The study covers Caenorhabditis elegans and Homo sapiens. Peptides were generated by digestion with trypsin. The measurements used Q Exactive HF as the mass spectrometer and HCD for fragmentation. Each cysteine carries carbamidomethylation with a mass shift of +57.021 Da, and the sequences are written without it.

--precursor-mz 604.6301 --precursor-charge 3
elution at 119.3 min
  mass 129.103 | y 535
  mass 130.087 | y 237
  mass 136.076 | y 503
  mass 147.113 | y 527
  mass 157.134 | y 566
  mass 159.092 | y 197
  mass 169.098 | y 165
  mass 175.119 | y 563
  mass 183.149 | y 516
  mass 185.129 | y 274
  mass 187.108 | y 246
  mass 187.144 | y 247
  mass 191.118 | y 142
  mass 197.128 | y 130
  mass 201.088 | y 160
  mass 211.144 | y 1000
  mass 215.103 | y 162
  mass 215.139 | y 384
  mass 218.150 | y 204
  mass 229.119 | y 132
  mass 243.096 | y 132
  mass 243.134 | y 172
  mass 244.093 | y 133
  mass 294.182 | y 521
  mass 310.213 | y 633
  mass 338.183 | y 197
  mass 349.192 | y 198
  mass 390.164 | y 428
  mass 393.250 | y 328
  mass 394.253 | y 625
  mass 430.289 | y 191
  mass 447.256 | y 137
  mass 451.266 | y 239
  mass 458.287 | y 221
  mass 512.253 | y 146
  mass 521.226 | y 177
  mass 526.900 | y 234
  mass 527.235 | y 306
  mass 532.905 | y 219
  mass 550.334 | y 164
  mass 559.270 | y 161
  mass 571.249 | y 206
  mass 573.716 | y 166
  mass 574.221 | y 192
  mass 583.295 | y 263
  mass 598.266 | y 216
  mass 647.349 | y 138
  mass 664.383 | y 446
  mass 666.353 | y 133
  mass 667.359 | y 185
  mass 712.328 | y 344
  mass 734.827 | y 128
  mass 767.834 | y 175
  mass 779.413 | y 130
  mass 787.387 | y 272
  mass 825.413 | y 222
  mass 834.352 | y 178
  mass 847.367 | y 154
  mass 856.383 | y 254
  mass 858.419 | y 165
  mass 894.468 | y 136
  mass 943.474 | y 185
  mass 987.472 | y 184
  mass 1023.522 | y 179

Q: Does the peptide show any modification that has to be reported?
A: No, none.

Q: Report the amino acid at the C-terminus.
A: K (lysine).

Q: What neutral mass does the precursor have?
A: Evaluating 3 × (m/z − 1.00728) gives 1810.868 Da.

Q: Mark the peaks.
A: {"147.113": "y1", "218.150": "y2", "349.192": "y3", "512.253": "y4", "583.295": "y5", "712.328": "y6", "825.413": "y7", "559.270": "b5", "787.387": "b7", "858.419": "b8", "987.472": "b9", "129.103": "y1-H2O", "130.087": "y1-NH3", "136.076": "immonium Y"}

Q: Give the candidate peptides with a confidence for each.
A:
* KTEAELDAELEAYMAK, almost certain

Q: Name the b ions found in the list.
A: b5, b7, b8 and b9.

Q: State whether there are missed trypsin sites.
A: Yes, 1; the enzyme did not cut after K1.

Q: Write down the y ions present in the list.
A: y1, y2, y3, y4, y5, y6 and y7.